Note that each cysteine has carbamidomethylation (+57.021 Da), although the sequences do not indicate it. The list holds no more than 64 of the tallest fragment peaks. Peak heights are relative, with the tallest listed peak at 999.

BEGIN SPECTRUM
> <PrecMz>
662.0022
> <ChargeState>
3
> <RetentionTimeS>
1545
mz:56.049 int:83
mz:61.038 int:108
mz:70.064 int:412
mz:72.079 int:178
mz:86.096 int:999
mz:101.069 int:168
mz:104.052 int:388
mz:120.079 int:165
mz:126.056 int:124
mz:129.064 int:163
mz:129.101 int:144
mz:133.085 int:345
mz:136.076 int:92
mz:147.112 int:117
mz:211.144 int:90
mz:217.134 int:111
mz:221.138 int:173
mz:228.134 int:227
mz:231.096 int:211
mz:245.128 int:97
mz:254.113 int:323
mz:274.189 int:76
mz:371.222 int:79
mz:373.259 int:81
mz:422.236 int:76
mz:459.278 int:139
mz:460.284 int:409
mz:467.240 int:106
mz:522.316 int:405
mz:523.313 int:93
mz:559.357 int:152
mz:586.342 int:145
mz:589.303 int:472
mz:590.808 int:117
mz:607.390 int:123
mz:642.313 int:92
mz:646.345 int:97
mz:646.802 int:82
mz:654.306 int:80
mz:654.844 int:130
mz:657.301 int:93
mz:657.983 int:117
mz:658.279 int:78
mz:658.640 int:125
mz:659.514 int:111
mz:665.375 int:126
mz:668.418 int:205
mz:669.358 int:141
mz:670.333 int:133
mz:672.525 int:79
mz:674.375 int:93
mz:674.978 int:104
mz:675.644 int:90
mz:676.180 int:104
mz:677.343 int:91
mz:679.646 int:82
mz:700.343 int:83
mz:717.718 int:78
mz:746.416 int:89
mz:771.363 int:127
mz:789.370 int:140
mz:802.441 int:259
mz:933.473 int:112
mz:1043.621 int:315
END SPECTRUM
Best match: ELNSYSIPFMGADVSVVR, probability 0.90
Modified residues: none; Theoretical neutral mass: 1982.9772 Da; Precursor mass error: +3.8 ppm; Share of listed intensity explained: 39%; Backbone bonds with an ion: 8 of 17; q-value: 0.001; Order taken from the database: E1-I7, P8-F9, G11-A12, V17-R18
Fragment ions: 86.096 immonium L/I, 589.303 y11 2+, 70.064 immonium P, 460.284 y4, 104.052 immonium M, 802.441 y8, 72.079 immonium V, 120.079 immonium F, 559.357 y5, 789.370 b7-H2O, 933.473 y9, 467.240 y9 2+, 674.375 y6, 136.076 immonium Y, 373.259 y3, 274.189 y2

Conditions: Biological source: Equus caballus. Digested with trypsin. The data were collected using CID fragmentation.